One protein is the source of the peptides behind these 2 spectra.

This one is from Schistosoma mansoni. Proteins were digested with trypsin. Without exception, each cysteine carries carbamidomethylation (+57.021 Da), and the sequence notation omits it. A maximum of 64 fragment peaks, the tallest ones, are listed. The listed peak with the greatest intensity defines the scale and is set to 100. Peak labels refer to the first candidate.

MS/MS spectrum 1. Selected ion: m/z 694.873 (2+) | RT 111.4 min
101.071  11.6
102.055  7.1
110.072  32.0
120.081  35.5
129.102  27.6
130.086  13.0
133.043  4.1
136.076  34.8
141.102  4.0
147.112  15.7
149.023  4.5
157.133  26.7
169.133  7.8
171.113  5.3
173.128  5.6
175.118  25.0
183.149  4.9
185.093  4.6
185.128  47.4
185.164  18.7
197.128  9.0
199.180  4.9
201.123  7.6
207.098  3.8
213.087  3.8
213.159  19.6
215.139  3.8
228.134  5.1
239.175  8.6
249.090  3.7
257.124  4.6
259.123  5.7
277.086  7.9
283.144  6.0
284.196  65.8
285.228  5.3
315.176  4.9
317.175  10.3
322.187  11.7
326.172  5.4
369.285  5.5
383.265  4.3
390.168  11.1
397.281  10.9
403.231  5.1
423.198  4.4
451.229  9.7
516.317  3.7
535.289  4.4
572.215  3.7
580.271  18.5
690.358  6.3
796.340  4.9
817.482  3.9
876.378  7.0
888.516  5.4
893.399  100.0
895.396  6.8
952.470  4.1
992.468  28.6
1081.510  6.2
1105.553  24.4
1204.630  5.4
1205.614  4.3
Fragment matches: [(102.055, "E immonium"), (120.081, "F immonium"), (157.133, "a2"), (169.133, "int. VP-CO"), (175.118, "y1"), (185.128, "b2"), (185.164, "int. IV-CO"), (197.128, "int. VP"), (213.159, "int. IV"), (284.196, "b3"), (322.187, "y2"), (369.285, "a4"), (390.168, "y6-NH3^2+"), (397.281, "b4"), (451.229, "y3"), (572.215, "int. PTDEE"), (580.271, "y4"), (796.340, "y6"), (876.378, "y7-NH3"), (893.399, "y7"), (992.468, "y8"), (1105.553, "y9"), (1204.630, "y10")]
Likeliest peptide: AIVIVPTDEEFR
Confidence: high
Also possible: none in contention

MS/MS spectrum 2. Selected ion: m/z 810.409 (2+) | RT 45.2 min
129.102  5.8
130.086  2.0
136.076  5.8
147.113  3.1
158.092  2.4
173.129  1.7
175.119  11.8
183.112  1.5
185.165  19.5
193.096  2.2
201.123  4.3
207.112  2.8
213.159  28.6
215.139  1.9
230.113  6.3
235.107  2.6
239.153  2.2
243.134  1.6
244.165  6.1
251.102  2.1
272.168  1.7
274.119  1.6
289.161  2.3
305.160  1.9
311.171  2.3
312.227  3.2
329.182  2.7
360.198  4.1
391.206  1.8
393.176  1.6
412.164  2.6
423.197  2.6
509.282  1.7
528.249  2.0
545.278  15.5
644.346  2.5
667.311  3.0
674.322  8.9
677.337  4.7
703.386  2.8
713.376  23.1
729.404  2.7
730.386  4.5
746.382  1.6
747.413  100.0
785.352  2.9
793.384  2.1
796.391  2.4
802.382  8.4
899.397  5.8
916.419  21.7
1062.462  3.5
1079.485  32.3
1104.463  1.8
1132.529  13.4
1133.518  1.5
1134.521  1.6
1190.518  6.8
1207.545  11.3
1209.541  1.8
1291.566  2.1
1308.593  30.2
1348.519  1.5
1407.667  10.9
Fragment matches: [(136.076, "Y immonium"), (158.092, "y1-NH3"), (173.129, "int. VT-CO"), (175.119, "y1"), (183.112, "int. VT-H2O"), (185.165, "a2"), (201.123, "int. VT"), (213.159, "b2"), (230.113, "int. TQ"), (289.161, "y2"), (311.171, "int. VTQ-H2O"), (312.227, "b3"), (329.182, "int. VTQ"), (360.198, "y3"), (393.176, "y7-NH3^2+"), (528.249, "y5-NH3"), (545.278, "y5"), (674.322, "y6"), (785.352, "y7-NH3"), (802.382, "y7"), (899.397, "y8-NH3"), (916.419, "y8"), (1062.462, "y9-NH3"), (1079.485, "y9"), (1190.518, "y10-NH3"), (1207.545, "y10"), (1291.566, "y11-NH3"), (1308.593, "y11"), (1407.667, "y12")]
Likeliest peptide: VLVTQYNQEGQANR
Confidence: high
Also possible: none in contention

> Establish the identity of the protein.
Uncharacterized protein (A0A5K4FCX7).

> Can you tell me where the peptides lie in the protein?
AIVIVPTDEEFR (492-503), VLVTQYNQEGQANR (558-571).

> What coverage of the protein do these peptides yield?
26 of its 1369 residues (2%).